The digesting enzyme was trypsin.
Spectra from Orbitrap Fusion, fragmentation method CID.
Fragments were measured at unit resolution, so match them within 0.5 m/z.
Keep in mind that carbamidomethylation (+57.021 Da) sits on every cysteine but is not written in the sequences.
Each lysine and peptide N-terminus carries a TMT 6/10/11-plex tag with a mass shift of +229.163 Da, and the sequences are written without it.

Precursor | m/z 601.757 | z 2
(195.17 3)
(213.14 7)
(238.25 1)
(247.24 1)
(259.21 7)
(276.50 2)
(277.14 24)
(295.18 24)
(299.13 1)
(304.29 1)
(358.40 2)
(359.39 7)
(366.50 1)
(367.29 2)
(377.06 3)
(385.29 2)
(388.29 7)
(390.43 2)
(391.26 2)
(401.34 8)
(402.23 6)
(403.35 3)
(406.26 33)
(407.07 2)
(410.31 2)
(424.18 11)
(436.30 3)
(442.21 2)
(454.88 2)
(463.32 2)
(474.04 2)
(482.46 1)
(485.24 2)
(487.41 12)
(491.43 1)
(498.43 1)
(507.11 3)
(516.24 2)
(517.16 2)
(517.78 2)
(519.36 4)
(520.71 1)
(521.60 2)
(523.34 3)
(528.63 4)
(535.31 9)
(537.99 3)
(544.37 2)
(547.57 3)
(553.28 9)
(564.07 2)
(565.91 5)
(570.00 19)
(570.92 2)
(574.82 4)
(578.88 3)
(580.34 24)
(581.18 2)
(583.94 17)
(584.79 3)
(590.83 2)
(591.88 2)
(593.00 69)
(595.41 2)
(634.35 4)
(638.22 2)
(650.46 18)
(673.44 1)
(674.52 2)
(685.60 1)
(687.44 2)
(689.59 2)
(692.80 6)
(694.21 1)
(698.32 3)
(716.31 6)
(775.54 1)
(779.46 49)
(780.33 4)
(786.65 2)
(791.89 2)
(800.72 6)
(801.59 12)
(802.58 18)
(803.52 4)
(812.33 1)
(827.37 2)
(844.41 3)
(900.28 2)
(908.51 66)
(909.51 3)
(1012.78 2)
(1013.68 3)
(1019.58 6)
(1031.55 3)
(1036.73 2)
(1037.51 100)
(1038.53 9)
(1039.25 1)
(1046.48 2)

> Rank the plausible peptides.
EQYEEEM[+15.9949], confident

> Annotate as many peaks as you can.
277.14 [y2-H2O] | 295.18 [y2] | 359.39 [b1] | 406.26 [y3-H2O] | 407.07 [y3-H2O isotope] | 424.18 [y3] | 487.41 [b2] | 535.31 [y4-H2O] | 553.28 [y4] | 593.00 [parent-H2O²⁺] | 650.46 [b3] | 698.32 [y5-H2O] | 716.31 [y5] | 779.46 [b4] | 780.33 [b4 isotope] | 827.37 [y6-NH3] | 844.41 [y6] | 908.51 [b5] | 909.51 [b5 isotope] | 1019.58 [b6-H2O] | 1037.51 [b6] | 1038.53 [b6 isotope]

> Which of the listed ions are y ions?
y2, y3, y4, y5 and y6.

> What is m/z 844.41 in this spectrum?
m/z 844.41 is y6: the last 6 residues (QYEEEM), charge 1+.

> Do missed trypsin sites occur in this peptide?
Missed cleavages: none.

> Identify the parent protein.
Myosin-6 (Myh6, Q02566), residues 1347 to 1353.